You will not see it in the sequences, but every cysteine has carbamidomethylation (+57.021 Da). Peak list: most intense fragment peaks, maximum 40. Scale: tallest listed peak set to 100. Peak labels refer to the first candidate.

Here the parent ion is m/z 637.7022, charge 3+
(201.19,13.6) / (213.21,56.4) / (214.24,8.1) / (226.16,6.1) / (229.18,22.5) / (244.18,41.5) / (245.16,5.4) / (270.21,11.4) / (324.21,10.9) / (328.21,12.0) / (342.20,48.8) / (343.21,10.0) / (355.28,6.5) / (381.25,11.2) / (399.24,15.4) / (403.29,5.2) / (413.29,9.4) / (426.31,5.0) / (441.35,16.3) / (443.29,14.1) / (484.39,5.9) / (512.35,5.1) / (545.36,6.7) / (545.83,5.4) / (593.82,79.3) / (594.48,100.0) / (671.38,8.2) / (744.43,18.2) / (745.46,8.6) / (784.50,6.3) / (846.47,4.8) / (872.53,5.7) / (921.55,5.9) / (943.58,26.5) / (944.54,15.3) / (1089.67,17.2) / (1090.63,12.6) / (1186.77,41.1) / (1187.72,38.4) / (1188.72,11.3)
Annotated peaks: 244.18: y2, 443.29: y4, 671.38: y6, 784.50: y7, 921.55: y8, 1089.67: y10, 545.36: y10++, 1186.77: y11, 593.82: y11++, 213.21: b2, 342.20: b3, 441.35: b4, 226.16: y2-H2O, 426.31: y4-NH3, 324.21: b3-H2O, 413.29: a4, 1090.63: y10 M+1, 1187.72: y11 M+1
Interpretation: IVEVLGIPPAHILDQAPK selected as M+1
P(correct): 55%
Not ruled out: none close

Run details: The sample was taken from Homo sapiens. Sample conditions: method: Orbitrap Fusion Lumos, label-free. Peptides were produced with trypsin as the protease. Fragmentation technique: HCD. Fragments were measured at unit resolution, so match them within 0.5 m/z.